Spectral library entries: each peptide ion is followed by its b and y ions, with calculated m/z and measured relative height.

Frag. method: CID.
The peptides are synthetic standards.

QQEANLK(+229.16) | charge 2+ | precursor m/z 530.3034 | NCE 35
(257.124 4) b(2)
(337.724 2) y(4)^2
(376.276 100) y(1)
(386.167 4) b(3)
(402.245 10) y(5)^2
(457.204 7) b(4)
(466.274 7) y(6)^2
(489.360 41) y(2)
(571.247 2) b(5)
(603.403 36) y(3)
(674.440 15) y(4)
(684.331 5) b(6)
(803.482 13) y(5)

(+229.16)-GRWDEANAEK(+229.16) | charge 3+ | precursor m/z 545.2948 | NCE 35
(222.150 4) b(2)^2
(287.192 1) b(1)
(315.190 2) b(3)^2
(372.703 100) b(4)^2
(376.276 26) y(1)
(437.224 24) b(5)^2
(443.293 13) b(2)
(472.743 7) b(6)^2
(503.256 2) y(7)^2
(505.318 21) y(2)
(529.764 19) b(7)^2
(565.283 9) b(8)^2
(576.355 19) y(3)
(629.804 20) b(9)^2
(674.346 2) y(9)^2
(690.398 9) y(4)
(744.399 5) b(4)
(761.435 12) y(5)
(873.442 4) b(5)
(890.478 22) y(6)
(944.479 1) b(6)
(1005.505 1) y(7)

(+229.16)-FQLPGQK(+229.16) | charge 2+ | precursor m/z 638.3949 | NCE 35
(329.708 1) y(4)^2
(376.276 11) y(1)
(377.239 16) b(1)
(504.334 6) y(2)
(505.297 50) b(2)
(561.356 8) y(3)
(618.381 58) b(3)
(658.409 100) y(4)
(715.434 2) b(4)
(771.493 20) y(5)
(772.456 9) b(5)
(899.551 11) y(6)
(900.514 11) b(6)

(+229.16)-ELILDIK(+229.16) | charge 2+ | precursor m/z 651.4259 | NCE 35
(359.213 26) b(1)
(376.276 21) y(1)
(472.297 35) b(2)
(489.360 100) y(2)
(585.381 39) b(3)
(604.387 26) y(3)
(698.465 20) b(4)
(717.471 37) y(4)
(813.492 90) b(5)
(830.555 24) y(5)
(926.576 9) b(6)
(943.639 21) y(6)

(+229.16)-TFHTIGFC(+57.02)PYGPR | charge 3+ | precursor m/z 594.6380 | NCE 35
(272.172 2) y(2)
(295.158 5) y(5)^2
(308.176 23) b(3)^2
(329.193 6) y(3)
(331.218 3) b(1)
(358.700 51) b(4)^2
(375.174 8) y(6)^2
(415.242 15) b(5)^2
(443.753 32) b(6)^2
(448.708 2) y(7)^2
(477.219 2) y(8)^2
(478.286 22) b(2)
(492.257 5) y(4)
(517.287 12) b(7)^2
(533.761 9) y(9)^2
(584.284 6) y(10)^2
(615.345 23) b(3)
(716.393 10) b(4)
(727.360 3) b(10)^2
(749.340 38) y(6)
(755.871 3) b(11)^2
(804.398 3) b(12)^2
(829.477 3) b(5)
(886.498 3) b(6)
(896.408 21) y(7)
(953.430 100) y(8)
(1033.567 2) b(7)
(1066.514 13) y(9)
(1167.562 3) y(10)

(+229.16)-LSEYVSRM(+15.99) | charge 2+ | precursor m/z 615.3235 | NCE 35
(343.254 24) b(1)
(409.186 3) y(3)
(430.286 10) b(2)
(444.200 6) y(7)^2
(532.801 100) b(7)^2
(559.329 46) b(3)
(671.318 26) y(5)
(722.392 22) b(4)
(800.361 6) y(6)
(821.461 42) b(5)
(887.393 31) y(7)
(908.493 13) b(6)
(1064.594 4) b(7)

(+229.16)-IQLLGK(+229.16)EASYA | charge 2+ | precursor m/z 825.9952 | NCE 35
(343.254 20) b(1)
(471.313 32) b(2)
(556.384 23) b(6)^2
(584.397 30) b(3)
(620.905 76) b(7)^2
(656.424 63) b(8)^2
(697.481 33) b(4)
(699.940 100) b(9)^2
(754.502 9) b(5)
(781.471 52) b(10)^2
(897.488 9) y(6)
(954.509 48) y(7)
(1067.593 31) y(8)
(1111.760 3) b(6)
(1180.677 18) y(9)
(1240.803 2) b(7)
(1308.736 27) y(10)
(1311.840 1) b(8)

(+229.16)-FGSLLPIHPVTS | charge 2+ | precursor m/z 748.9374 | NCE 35
(377.239 2) b(1)
(403.219 39) y(4)
(434.260 1) b(2)
(521.292 5) b(3)
(540.278 11) y(5)
(547.832 80) b(8)^2
(596.358 15) b(9)^2
(634.376 56) b(4)
(645.892 86) b(10)^2
(653.362 2) y(6)
(696.416 50) b(11)^2
(844.513 4) b(6)
(863.499 3) y(8)
(957.597 64) b(7)
(976.583 1) y(9)
(1094.656 100) b(8)
(1120.636 2) y(11)